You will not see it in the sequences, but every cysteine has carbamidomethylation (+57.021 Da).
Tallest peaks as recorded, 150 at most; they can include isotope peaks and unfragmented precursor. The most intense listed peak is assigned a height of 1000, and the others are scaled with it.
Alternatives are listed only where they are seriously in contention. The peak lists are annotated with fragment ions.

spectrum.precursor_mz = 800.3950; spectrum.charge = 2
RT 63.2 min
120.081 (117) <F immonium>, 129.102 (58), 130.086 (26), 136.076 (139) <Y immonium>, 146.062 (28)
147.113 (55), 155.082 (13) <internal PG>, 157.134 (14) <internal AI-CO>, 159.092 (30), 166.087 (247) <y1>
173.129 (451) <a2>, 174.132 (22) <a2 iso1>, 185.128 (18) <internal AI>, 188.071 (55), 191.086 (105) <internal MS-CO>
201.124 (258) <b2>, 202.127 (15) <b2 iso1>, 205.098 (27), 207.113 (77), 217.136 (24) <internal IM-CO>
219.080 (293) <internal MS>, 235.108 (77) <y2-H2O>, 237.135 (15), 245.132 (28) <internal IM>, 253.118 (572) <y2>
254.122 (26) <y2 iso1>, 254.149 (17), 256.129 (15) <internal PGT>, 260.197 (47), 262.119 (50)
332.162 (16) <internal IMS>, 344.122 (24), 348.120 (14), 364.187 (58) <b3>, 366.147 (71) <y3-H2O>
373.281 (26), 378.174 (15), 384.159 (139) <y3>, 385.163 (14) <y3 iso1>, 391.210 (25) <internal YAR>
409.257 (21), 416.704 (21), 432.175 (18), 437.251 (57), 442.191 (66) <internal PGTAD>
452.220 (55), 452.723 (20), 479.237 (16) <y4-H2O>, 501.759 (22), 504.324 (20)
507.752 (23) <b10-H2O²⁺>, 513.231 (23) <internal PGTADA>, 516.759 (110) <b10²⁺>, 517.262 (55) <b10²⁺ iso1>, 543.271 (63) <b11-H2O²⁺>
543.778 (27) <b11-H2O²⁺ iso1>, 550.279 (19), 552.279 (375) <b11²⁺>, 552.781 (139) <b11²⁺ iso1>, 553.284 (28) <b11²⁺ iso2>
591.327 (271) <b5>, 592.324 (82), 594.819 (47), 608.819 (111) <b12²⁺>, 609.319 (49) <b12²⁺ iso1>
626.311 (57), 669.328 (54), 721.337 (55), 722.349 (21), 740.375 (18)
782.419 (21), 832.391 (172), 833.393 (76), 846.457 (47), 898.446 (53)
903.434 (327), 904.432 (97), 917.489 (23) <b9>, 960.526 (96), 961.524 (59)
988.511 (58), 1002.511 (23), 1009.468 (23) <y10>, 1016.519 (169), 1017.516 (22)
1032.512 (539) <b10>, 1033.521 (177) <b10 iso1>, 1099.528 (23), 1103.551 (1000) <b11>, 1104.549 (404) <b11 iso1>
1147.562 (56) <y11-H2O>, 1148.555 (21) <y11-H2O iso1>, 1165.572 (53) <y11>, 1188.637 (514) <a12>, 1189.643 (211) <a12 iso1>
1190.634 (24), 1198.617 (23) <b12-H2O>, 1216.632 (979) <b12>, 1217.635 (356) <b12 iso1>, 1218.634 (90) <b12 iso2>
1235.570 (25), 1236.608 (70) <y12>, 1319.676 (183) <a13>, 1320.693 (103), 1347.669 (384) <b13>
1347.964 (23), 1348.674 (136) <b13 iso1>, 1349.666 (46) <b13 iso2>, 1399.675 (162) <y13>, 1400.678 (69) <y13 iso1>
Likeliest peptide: TVYARPGTADAIMSF
Certainty: confident, 99%
Formula: C71H110N18O22S; Calculated mass: 1598.7763 Da; Intensity explained: 79%; Neutral mass: 1598.775 Da; Peptide ends: one end was not made by the enzyme; Order taken from the database: T1-V2, P6-A9

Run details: Enzyme: trypsin. Setup: Q Exactive, HCD.